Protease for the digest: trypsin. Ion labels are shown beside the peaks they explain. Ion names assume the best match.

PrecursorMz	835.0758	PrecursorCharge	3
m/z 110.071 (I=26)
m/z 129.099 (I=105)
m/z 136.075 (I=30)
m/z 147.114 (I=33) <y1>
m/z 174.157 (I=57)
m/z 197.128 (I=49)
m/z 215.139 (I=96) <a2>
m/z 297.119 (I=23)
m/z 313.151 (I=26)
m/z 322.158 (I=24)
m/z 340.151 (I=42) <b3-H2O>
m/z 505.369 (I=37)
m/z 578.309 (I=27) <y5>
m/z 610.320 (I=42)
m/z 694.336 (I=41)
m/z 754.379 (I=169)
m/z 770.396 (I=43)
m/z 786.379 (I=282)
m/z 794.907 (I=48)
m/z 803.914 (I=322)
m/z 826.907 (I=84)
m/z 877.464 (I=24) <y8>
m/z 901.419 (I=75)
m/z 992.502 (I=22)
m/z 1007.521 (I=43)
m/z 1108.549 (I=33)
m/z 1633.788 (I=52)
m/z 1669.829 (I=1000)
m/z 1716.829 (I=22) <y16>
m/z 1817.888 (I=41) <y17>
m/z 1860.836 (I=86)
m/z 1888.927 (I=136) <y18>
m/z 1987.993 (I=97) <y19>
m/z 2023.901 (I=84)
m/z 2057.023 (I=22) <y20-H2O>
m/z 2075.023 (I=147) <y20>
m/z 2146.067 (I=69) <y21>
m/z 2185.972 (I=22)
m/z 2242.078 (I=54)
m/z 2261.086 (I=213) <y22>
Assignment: EIDASVATRPAGVDEDALDKDSTK
Posterior probability: 90%
Could also be: none close
Molecular formula: C103H171N29O43; Calculated mass: 2502.2086 Da; Bonds covered: 10 of 23; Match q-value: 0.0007; Observed mass: 2502.206 Da; Order not fixed by the main ion series: E1-I2, R9-D16, A17-D19, K20-T23